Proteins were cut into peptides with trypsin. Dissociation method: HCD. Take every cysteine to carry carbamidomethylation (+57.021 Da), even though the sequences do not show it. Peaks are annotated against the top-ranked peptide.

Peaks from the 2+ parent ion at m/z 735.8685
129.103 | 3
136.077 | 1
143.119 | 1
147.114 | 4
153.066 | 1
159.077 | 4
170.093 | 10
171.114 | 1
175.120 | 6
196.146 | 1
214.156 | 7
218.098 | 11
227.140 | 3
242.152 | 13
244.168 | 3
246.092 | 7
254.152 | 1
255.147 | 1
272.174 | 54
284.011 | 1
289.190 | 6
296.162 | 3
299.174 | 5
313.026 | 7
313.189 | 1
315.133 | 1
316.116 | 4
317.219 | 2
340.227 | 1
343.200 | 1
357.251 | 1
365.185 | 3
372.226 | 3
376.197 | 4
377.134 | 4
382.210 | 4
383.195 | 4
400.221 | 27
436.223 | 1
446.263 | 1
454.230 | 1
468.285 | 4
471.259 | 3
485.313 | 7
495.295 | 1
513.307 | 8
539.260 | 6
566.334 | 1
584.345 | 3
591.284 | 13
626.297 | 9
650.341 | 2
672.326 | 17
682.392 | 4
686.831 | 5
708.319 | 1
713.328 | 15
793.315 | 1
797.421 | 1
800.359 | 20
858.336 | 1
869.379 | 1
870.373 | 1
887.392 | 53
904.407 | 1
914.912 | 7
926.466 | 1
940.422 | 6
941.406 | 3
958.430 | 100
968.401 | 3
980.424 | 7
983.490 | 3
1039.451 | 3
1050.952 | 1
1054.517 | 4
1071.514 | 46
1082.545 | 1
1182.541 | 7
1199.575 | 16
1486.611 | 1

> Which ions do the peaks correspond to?
  175.120 y1
  376.197 y3
  539.260 y4
  626.297 y5
  713.328 y6
  800.359 y7
  887.392 y8
  958.430 y9
  1071.514 y10
  1199.575 y11
  159.077 b2
  400.221 b4
  513.307 b5
  584.345 b6
  869.379 y8-18
  870.373 y8-17
  940.422 y9-18
  941.406 y9-17
  1182.541 y11-17
  591.284 y11-18^2
  254.152 b3-18
  382.210 b4-18
  383.195 b4-17
  495.295 b5-18
  566.334 b6-18
  244.168 a3
  372.226 a4
  485.313 a5
  143.119 internal-GI-28
  171.114 internal-GI
  214.156 internal-IQ-28
  242.152 internal-IQ
  299.174 internal-GIQ
  313.189 internal-QIA
  136.077 imm. Y

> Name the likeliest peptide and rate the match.
1) TGIQIASSSSYSNR (prob. 99%)

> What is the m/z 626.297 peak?
It is y5 at m/z 626.297: the last 5 residues (SYSNR), charge 1+.

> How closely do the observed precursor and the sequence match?
The theoretical m/z is 735.8628, which gives an error of +7.8 ppm.

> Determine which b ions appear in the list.
b2, b4, b5 and b6.

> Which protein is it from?
Centrosome-associated protein ALMS1 (ALMS1, Q8TCU4), residues 1886 to 1899.